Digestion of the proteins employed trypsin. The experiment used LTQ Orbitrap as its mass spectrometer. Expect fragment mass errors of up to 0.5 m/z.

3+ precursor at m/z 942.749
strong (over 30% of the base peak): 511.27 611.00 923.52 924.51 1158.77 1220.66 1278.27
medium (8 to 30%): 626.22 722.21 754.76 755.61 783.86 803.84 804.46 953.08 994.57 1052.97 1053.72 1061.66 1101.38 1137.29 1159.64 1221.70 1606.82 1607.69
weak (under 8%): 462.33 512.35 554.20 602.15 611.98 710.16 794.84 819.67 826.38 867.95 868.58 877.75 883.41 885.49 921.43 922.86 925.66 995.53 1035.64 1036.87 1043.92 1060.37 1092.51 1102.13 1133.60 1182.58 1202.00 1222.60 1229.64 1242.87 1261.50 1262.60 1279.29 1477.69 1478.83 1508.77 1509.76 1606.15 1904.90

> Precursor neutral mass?
The neutral mass is 2825.225 Da, from (m/z − 1.00728) × 3.

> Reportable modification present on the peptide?
Yes. Present: phosphorylation on T2.

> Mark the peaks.
y9 2+ at 462.33, y5 at 511.27, y5 isotope at 512.35, b4 at 554.20, y12 2+ at 611.00, y6 or b12-H3PO4 2+ at 626.22, b6 at 722.21, b14-H3PO4 2+ at 754.76, b14-H2O 2+ at 794.84, b14 2+ or b15-H3PO4 2+ at 803.84, y8 at 826.38, b16-H3PO4 2+ at 867.95, y17 2+ at 883.41, y9 at 923.52, y9 isotope at 924.51, y10 at 994.57, y10 isotope at 995.53, y20 2+ at 1052.97, b9 at 1061.66, b20 2+ at 1101.38, y22 2+ at 1137.29, b21 2+ at 1158.77, y12 at 1220.66, y12 isotope at 1221.70, b23 2+ at 1242.87, b11 at 1261.50, b11 isotope at 1262.60, b24 2+ at 1278.27, b13 at 1477.69, y14 at 1478.83, b14-H3PO4 at 1508.77, b14-H3PO4 isotope at 1509.76, b14 at 1606.82, b14 isotope at 1607.69

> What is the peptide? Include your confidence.
1. KT(ph)DEPAPEIAESEEPEAPAEDPAAPR | high